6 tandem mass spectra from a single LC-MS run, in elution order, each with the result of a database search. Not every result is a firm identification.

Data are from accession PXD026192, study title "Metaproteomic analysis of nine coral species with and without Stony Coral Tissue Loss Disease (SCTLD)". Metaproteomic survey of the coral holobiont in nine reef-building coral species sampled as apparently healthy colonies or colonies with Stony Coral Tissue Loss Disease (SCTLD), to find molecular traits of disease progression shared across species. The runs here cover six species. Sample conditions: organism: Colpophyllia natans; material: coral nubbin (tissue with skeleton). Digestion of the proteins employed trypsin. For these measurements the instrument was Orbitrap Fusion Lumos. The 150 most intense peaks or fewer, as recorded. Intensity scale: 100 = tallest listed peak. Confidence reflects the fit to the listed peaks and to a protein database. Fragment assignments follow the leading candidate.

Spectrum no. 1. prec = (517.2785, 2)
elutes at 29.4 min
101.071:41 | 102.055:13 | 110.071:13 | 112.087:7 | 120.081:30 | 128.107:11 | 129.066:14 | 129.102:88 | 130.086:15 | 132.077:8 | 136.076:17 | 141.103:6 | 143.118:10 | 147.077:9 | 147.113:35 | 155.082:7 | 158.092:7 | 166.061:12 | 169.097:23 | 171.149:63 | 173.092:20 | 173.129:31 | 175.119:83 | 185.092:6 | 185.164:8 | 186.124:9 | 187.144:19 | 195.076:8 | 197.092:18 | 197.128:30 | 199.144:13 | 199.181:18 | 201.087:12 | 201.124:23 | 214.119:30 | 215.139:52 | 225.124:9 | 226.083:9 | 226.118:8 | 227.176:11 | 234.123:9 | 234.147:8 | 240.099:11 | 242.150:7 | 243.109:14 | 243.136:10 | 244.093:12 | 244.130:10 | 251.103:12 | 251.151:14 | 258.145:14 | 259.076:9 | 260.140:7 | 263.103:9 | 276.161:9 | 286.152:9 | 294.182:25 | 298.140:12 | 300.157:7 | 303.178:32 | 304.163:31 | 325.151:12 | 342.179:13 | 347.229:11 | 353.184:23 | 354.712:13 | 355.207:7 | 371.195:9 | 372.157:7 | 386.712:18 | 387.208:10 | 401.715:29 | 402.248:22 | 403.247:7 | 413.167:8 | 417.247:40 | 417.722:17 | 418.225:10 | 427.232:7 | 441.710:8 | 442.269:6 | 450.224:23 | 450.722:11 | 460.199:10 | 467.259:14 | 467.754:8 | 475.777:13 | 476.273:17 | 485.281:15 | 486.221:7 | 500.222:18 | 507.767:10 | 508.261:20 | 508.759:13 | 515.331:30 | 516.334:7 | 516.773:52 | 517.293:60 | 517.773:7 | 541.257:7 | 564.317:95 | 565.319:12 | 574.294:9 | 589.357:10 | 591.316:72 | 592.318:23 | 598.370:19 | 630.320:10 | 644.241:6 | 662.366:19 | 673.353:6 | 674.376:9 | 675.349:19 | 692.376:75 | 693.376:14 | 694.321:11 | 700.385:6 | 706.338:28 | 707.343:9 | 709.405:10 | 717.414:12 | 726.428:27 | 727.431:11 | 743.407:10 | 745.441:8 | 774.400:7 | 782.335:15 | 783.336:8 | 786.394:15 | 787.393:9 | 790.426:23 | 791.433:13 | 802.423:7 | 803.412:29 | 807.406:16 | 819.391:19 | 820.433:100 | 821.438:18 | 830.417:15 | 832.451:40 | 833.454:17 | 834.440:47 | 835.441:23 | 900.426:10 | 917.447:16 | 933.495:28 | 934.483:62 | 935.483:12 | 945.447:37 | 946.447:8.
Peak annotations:
175.119	y1
303.178	y2
402.248	y3
515.331	y4
662.366	y5
790.426	y6
243.136	b2
371.195	b3
158.092	y1-NH3
286.152	y2-NH3
598.370	y5-CH4SO
726.428	y6-CH4SO
387.208	y6-NH3 2+
225.124	b2-H2O
353.184	b3-H2O
500.222	b4-H2O
102.055	a1
215.139	a2
101.071	Q immonium
112.087	R-NH3 immonium
403.247	y3 iso1
516.334	y4 iso1
727.431	y6-CH4SO iso1
791.433	y6 iso1
Candidates:
  EIQM[Oxidation]LVQR selected as M+1 (90%)
Calculated monoisotopic mass: 1031.5434 Da
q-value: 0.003

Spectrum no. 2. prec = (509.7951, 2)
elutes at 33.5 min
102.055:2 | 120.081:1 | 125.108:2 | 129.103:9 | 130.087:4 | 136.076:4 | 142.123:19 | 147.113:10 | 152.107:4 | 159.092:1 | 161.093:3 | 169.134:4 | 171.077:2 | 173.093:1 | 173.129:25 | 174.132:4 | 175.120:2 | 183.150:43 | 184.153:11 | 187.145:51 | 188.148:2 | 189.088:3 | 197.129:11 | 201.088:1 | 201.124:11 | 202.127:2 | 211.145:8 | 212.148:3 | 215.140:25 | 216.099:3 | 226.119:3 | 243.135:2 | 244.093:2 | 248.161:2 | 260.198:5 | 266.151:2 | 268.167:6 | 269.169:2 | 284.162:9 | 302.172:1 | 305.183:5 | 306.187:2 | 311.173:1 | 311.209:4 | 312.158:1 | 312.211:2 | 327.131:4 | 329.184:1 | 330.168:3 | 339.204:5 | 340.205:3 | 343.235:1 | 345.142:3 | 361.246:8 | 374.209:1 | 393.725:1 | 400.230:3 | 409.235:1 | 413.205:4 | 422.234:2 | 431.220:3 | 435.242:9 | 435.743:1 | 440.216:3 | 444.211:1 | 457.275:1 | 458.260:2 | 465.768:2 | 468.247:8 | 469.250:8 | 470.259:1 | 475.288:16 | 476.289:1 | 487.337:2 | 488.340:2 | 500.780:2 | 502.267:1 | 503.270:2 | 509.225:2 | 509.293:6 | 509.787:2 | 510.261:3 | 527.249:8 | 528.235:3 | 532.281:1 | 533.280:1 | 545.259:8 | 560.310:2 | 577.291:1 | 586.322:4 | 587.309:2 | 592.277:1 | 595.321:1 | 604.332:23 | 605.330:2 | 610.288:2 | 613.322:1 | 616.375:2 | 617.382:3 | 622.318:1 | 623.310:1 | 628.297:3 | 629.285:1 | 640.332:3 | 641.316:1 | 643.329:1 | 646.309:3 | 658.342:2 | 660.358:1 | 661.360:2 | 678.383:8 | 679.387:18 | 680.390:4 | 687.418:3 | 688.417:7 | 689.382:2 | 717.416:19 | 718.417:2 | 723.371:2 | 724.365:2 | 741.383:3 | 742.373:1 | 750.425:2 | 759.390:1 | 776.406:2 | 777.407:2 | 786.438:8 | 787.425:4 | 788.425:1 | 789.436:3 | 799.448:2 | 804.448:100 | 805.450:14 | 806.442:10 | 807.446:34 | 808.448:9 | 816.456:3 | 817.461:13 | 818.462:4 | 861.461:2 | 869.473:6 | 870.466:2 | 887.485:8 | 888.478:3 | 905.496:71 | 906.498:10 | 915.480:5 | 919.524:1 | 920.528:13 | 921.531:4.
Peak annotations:
147.113	y1
260.198	y2
361.246	y3
804.448	y7
905.496	y8
215.140	b2
658.342	b6
759.390	b7
129.103	y1-H2O
130.087	y1-NH3
343.235	y3-H2O
786.438	y7-H2O
787.425	y7-NH3
393.725	y7-H2O 2+
887.485	y8-H2O
197.129	b2-H2O
640.332	b6-H2O
641.316	b6-NH3
741.383	b7-H2O
187.145	a2
312.158	internal TVE-H2O
327.131	internal ENT-H2O
330.168	internal TVE
345.142	internal ENT
444.211	internal TVEN
102.055	E immonium
188.148	a2 iso1
788.425	y7-NH3 iso1
805.450	y7 iso1
906.498	y8 iso1
Candidates:
  LTVENTTLK (35%)
  TLDKGAKER selected as M+1 (20%)
Different peptides fit this precursor.

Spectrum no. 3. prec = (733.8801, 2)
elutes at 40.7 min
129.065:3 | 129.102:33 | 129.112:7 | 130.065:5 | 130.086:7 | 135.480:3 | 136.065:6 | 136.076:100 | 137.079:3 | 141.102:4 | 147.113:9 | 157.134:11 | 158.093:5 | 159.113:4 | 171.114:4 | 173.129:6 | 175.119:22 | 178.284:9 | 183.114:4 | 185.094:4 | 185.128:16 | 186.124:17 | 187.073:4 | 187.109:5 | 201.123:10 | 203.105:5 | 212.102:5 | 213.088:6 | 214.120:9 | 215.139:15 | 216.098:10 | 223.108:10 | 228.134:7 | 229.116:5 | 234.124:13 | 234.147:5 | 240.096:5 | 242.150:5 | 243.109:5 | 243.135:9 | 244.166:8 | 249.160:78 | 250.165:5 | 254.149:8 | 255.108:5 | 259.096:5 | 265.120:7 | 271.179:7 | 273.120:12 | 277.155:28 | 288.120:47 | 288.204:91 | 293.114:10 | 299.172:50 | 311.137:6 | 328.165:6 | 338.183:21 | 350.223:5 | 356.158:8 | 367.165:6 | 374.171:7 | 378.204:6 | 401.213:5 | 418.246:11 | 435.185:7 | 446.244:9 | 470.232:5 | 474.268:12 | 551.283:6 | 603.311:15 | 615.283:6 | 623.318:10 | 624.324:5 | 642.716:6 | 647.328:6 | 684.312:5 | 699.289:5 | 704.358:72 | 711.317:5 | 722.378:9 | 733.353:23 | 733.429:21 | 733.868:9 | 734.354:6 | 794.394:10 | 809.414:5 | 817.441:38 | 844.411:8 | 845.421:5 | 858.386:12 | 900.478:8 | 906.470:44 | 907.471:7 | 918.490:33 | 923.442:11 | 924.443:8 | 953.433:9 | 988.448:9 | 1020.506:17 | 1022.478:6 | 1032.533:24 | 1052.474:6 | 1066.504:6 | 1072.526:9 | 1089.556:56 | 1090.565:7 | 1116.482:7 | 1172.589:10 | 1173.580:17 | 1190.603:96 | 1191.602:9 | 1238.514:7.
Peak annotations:
175.119	y1
474.268	y4
603.311	y5
704.358	y6
817.441	y7
918.490	y8
1032.533	y9
1089.556	y10
1190.603	y11
277.155	b2
378.204	b3
158.093	y1-NH3
900.478	y8-H2O
1072.526	y10-NH3
1172.589	y11-H2O
1173.580	y11-NH3
249.160	a2
215.139	internal LT
216.098	internal NT
255.108	internal TGN-H2O
273.120	internal TGN
136.076	Y immonium
137.079	Y immonium iso1
250.165	a2 iso1
1090.565	y10 iso1
1191.602	y11 iso1
Candidates:
  YLTGNTITEAD[Methyl]VR (40%)
  YLTGNTITEADVR[Methyl] (5%)
The site of the modification is ambiguous.

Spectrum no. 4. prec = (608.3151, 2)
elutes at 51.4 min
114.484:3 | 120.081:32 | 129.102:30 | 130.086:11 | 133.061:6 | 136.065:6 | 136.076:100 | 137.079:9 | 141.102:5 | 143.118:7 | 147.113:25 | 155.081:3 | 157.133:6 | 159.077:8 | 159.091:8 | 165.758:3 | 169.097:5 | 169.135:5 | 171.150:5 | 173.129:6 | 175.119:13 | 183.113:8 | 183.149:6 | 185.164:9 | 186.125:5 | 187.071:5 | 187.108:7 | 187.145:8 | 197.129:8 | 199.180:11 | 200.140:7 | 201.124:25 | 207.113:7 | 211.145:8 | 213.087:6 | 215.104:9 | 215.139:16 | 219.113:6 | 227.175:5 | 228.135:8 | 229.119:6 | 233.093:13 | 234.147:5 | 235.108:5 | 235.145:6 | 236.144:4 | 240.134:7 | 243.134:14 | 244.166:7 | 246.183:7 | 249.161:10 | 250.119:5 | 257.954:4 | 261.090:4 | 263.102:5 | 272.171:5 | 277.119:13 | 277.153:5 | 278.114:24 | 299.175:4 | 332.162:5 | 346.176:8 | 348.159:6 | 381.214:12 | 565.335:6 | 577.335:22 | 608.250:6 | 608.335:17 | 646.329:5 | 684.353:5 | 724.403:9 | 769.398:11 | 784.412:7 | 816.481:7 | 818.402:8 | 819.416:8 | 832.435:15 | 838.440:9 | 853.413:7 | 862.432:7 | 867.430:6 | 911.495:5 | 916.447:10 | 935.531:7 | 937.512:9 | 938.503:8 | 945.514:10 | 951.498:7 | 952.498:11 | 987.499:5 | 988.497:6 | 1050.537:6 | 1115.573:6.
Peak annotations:
147.113	y1
234.147	y2
381.214	y3
577.335	y5
724.403	y6
838.440	y7
937.512	y8
278.114	b2
129.102	y1-H2O
130.086	y1-NH3
261.090	b2-NH3
250.119	a2
120.081	F immonium
136.076	Y immonium
137.079	Y immonium iso1
Candidates:
  YNVNFPVFSK selected as M+1 (99%)
Calculated monoisotopic mass: 1213.6132 Da
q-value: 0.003

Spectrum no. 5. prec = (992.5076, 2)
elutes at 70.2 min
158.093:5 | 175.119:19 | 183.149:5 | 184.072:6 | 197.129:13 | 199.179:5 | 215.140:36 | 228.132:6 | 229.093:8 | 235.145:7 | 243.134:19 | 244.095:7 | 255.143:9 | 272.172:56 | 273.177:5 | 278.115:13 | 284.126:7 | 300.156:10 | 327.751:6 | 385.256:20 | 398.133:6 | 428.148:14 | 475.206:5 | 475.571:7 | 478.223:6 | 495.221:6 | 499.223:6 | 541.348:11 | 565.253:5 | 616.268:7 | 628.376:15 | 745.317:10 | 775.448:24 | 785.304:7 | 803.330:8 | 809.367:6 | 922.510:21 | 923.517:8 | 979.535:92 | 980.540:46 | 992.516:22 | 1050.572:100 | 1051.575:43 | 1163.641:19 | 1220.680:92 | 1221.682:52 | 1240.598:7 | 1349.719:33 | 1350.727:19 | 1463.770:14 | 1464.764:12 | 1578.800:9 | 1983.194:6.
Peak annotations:
175.119	y1
272.172	y2
385.256	y3
1050.572	y10
1220.680	y12
1349.719	y13
1463.770	y14
243.134	b2
158.093	y1-NH3
255.143	y2-NH3
616.268	b5-H2O
745.317	b6-H2O
215.140	a2
228.132	internal GLG
229.093	internal NN
244.095	internal NE
278.115	internal YN
300.156	internal EGL
273.177	y2 iso1
1051.575	y10 iso1
1221.682	y12 iso1
1350.727	y13 iso1
1464.764	y14 iso1
Candidates:
  EIYNNEGLGGFFSGIIPR selected as M+1 (99%)
Calculated monoisotopic mass: 1981.9898 Da
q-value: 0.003

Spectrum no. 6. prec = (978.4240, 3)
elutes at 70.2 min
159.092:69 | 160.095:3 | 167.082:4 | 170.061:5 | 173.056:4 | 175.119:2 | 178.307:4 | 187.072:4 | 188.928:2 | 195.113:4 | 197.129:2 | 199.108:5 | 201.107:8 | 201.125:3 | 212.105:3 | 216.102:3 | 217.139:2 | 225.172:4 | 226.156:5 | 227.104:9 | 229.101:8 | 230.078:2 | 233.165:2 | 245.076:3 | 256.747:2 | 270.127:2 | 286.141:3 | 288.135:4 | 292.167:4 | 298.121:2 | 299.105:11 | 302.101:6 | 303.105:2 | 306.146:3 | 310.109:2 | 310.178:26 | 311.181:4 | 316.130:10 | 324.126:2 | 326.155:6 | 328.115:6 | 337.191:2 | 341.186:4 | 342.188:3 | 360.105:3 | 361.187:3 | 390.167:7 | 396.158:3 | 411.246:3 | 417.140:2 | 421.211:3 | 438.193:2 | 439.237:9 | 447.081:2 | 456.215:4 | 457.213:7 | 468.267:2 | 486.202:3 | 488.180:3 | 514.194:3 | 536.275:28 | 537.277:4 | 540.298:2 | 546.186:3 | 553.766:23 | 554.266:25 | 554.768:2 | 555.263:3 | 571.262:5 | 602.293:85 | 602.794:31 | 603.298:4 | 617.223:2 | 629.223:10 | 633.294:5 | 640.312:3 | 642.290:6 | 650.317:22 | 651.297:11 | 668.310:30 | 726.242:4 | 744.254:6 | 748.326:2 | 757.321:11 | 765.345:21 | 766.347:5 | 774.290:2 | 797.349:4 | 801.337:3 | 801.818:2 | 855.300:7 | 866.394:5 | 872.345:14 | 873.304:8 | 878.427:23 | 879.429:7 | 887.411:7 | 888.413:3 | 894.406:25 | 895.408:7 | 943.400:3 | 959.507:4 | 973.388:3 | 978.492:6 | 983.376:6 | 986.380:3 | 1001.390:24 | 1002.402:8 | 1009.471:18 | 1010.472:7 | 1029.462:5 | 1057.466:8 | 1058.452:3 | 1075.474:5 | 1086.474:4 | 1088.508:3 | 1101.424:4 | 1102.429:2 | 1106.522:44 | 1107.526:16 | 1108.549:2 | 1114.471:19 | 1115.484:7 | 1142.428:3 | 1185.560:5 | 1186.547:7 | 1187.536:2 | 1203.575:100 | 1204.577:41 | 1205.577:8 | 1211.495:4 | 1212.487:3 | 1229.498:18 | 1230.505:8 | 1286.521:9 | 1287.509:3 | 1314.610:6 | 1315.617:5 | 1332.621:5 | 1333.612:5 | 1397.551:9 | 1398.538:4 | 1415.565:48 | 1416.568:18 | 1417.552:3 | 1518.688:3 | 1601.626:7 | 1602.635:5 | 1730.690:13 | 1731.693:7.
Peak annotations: none
Candidates: no reliable match